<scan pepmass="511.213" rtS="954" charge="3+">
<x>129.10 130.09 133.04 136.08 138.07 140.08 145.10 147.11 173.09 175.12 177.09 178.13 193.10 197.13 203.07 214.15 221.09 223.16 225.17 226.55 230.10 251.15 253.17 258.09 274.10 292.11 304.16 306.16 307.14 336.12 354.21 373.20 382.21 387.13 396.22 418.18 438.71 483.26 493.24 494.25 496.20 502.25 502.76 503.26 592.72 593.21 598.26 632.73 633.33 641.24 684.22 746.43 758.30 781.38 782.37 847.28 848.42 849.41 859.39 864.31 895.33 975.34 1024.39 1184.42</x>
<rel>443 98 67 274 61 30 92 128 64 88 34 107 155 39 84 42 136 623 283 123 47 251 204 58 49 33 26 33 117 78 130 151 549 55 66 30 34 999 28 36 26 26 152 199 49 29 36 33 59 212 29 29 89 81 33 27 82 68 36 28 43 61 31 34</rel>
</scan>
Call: HIPC[+57.0215]EHC[+57.0215]YQC[+57.0215]K (confidence 99%)
Bonds covered: 7 of 10; Source protein: Theronine dehydrogenase-like Zn-dependent dehydrogenase (Ferpe_1637, H9UDV2); Organism: Fervidobacterium pennivorans; Cleavage: one end was not made by the enzyme; Order not fixed by the main ion series: H1-I2, E5-H6, Y8-Q9
Fragment assignments:
y(1)-H2O	129.10
y(1)-NH3	130.09
Imm-C(cam)	133.04
Imm-Y	136.08
y(1)	147.11
a(2)	223.16
b(2)	251.15
y(2)	307.14
internal PC[+57.0215]E	387.13
y(3)-NH3	418.18
y(8)++	592.72
y(4)	598.26
y(9)-NH3++	632.73
y(9)++	641.24
internal PC[+57.0215]EHC[+57.0215]	684.22
y(5)	758.30
internal PC[+57.0215]EHC[+57.0215]Y	847.28
y(7)	1024.39
y(8)	1184.42

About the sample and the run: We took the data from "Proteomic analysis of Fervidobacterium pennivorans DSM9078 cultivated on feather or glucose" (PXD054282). Source organism: Fervidobacterium pennivorans DSM 9078. Sample details: strain: DSM 9078; genome: CP003260. Proteins were subjected to digestion with trypsin. The instrument in this experiment was Orbitrap Exploris 480.